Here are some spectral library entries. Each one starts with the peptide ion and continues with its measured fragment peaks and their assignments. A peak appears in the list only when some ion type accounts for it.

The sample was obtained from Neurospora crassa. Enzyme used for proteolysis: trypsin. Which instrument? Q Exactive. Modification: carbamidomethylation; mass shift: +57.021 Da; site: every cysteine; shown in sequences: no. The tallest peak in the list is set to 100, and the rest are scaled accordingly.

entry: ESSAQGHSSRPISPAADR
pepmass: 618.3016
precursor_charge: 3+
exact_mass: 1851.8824
101.0710; 20 immonium Q
102.0560; 14 a_1
110.0720; 28 immonium H
175.1190; 77 y_1
199.0720; 8 b_2-H2O
240.1350; 6 internal-PAA
258.1080; 22 internal-AAD
286.1040; 22 b_3-H2O
357.1410; 19 b_4-H2O
529.2690; 8 y_5
535.2900; 20 y_10 2+
546.2730; 8 y_16 3+
578.8080; 55 y_11 2+
612.2930; 14 prec-H2O 3+
616.3060; 8 y_6
647.3390; 32 y_12 2+
675.8480; 100 y_13 2+
731.3620; 18 y_14-NH3 2+
739.8760; 46 y_14 2+
775.3920; 32 y_15 2+
818.9060; 20 y_16 2+
826.4440; 26 y_8
$$$$
Conf.: 99%

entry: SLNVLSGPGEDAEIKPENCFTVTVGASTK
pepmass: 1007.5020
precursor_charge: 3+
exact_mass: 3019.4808
120.0810; 10 immonium F
129.1030; 36 y_1-H2O
130.0870; 5 y_1-NH3
147.1130; 12 y_1
155.0820; 9 internal-GP
173.1290; 47 a_2
186.1240; 44 internal-NV-CO
201.1240; 46 b_2
214.1190; 30 internal-NV
228.1350; 10 internal-LN
248.1610; 13 y_2
284.1240; 13 internal-PGE
287.1720; 4 a_3
297.1550; 9 b_3-H2O
315.1670; 100 b_3
316.1130; 4 internal-EDA
327.2030; 14 internal-LNV
335.1940; 14 y_3
341.1450; 10 internal-PEN
386.2400; 25 a_4
396.2230; 8 b_4-H2O
399.1520; 15 internal-PGED
406.2300; 5 y_4
414.2360; 50 b_4
463.2510; 41 y_5
527.3170; 5 b_5
562.3190; 11 y_6
599.2310; 10 internal-PGEDAE
663.3680; 27 y_7
762.4260; 4 y_8
819.9070; 4 y_15 2+
863.4790; 5 y_9
976.4770; 11 y_18 2+
1204.0610; 8 y_23 2+
1247.5680; 10 y_24 2+
1510.7220; 39 y_14
1638.7939; 9 y_15
$$$$
Conf.: 99%

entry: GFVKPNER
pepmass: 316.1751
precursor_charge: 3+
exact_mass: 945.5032
112.0870; 4 immonium R-NH3
120.0810; 100 immonium F
157.1080; 2 y_1-H2O
158.0930; 3 y_1-NH3
175.1190; 28 y_1
177.1020; 41 a_2
205.0970; 2 b_2
212.1030; 3 internal-PN
228.1700; 2 internal-VK
258.1320; 2 y_4 2+
304.1640; 2 b_3
341.1470; 2 internal-PNE
418.2040; 3 y_3
498.2300; 8 y_4-NH3
515.2580; 76 y_4
$$$$
Conf.: 95%

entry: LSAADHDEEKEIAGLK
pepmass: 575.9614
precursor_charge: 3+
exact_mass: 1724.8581
102.0560; 17 immonium E
110.0720; 81 immonium H
129.1030; 100 y_1-H2O
130.0870; 41 y_1-NH3
147.1130; 80 y_1
173.1290; 38 a_2
183.1140; 32 b_2-H2O
201.1240; 44 b_2
244.1650; 26 a_3
260.1970; 8 y_2
317.2180; 24 y_3
388.2560; 17 y_4
634.8260; 20 y_11 2+
763.3830; 15 y_14 2+
781.3910; 31 b_15-H2O 2+
806.8880; 15 y_15 2+
1131.5840; 8 y_10
$$$$
Conf.: 99%